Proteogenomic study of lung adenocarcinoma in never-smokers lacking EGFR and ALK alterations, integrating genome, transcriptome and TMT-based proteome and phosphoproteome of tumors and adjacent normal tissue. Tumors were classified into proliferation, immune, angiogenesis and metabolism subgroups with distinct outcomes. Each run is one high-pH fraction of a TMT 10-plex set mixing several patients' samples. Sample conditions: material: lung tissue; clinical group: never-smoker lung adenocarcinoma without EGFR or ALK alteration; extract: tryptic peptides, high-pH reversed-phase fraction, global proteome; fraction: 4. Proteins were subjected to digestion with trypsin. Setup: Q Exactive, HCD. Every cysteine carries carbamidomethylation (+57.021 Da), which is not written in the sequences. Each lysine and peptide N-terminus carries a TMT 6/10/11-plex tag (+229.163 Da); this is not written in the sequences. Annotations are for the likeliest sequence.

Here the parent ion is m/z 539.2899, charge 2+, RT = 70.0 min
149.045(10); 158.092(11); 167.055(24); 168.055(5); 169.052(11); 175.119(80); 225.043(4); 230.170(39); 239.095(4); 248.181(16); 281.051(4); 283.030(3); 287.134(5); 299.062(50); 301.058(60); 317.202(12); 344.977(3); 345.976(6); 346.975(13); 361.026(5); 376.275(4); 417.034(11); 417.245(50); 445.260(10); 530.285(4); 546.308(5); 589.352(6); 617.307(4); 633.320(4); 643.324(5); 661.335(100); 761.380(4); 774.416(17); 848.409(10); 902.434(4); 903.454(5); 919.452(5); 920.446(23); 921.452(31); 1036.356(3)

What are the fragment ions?
y(1) (175.12); y(3) (417.25); y(5) (633.32); y(6) (761.38); b(1) (317.20); b(2) (445.26); b(3) (546.31); b(4) (661.34); b(5) (774.42); b(6) (903.45); y(1)-NH3 (158.09); y(2)-NH3 (287.13); b(4)-H2O (643.32); p-H2O++ (530.29); tag ion (230.17)

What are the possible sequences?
{"SQTDIER": "confident, 99%"}

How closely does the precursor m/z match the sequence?
theoretical_mz=539.2905; error=-1.2 ppm.

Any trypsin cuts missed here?
It has none.

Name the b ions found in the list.
b1, b2, b3, b4, b5 and b6.

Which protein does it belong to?
Oxysterol-binding protein-related protein 3 (OSBPL3, Q9H4L5), residues 86 to 92.